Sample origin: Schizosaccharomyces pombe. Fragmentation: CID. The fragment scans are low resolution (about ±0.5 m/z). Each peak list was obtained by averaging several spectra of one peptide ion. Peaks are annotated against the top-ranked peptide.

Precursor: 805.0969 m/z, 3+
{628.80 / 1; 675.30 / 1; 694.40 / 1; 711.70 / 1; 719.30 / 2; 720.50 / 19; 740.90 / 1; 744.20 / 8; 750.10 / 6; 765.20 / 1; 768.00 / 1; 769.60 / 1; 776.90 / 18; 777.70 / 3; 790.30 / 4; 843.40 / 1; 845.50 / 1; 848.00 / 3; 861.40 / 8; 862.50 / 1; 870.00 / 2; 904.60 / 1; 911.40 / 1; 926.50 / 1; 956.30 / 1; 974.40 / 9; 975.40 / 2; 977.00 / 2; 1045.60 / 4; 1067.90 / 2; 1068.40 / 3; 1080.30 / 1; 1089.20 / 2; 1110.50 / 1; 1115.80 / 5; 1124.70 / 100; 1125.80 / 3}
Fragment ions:
mz,ion
720.50,y13^2+
776.90,y14^2+
848.00,y16^2+
790.30,b7
861.40,b8
974.40,b9
1045.60,b19^2+
1089.20,b20^2+
1124.70,b21^2+
862.50,b8 13C
975.40,b9 13C
Peptide: EALEYLAALPQQQIAVITHSAF
Match probability: 90%
Mods: none
Chemical formula: C111H173N27O33
Monoisotopic mass: 2412.2689 Da
Cleavages seen: 7 of 21
Protein: Probable phosphatase SPAC5H10.03 (SPAC5H10.03, Q09676)
Position in protein: 149-170
Residues the ladder does not order: E1-L6, P10-H19